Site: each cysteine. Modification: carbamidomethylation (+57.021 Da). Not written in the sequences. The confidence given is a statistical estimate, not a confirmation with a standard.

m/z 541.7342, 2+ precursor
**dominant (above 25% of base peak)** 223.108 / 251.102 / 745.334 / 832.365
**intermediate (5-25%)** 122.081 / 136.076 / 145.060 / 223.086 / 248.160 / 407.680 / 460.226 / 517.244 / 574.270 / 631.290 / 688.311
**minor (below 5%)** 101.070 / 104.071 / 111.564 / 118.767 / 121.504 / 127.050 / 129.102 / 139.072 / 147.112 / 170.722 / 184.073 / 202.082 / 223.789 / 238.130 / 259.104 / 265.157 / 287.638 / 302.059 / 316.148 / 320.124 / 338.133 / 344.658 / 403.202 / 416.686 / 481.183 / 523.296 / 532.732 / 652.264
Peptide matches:
1. SYSGGGGGGGGGGR, 99%
Mods: none
Backbone bonds with an ion: 8 of 13
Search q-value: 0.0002
Measured neutral mass: 1081.454 Da
Annotated peaks: y(5) (403.20); y(6) (460.23); y(7) (517.24); y(8) (574.27); y(8)²⁺ (287.64); y(9) (631.29); y(9)²⁺ (316.15); y(10) (688.31); y(10)²⁺ (344.66); y(11) (745.33); y(12) (832.37); y(12)²⁺ (416.69); b(2) (251.10); b(3) (338.13); y(12)-H2O²⁺ (407.68); b(3)-H2O (320.12); a(2) (223.11); p-H2O²⁺ (532.73); int. SG-H2O (127.05); int. SG (145.06); int. SGG-H2O (184.07); int. SGG (202.08); int. SGGG (259.10); imm Y (136.08)

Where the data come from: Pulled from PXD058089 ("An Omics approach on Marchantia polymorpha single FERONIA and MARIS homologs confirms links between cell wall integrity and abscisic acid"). Sample species: Marchantia polymorpha. Experimental condition: run type: fraction series; material: thallus with rhizoids; pooled conditions: Tak-1, Tak-2, Mpfer-1, Mpmri-1; extract: strong cation exchange fractionation; fraction: SCX fraction 6. The proteins had been digested by trypsin. Acquired on Q Exactive Plus with HCD.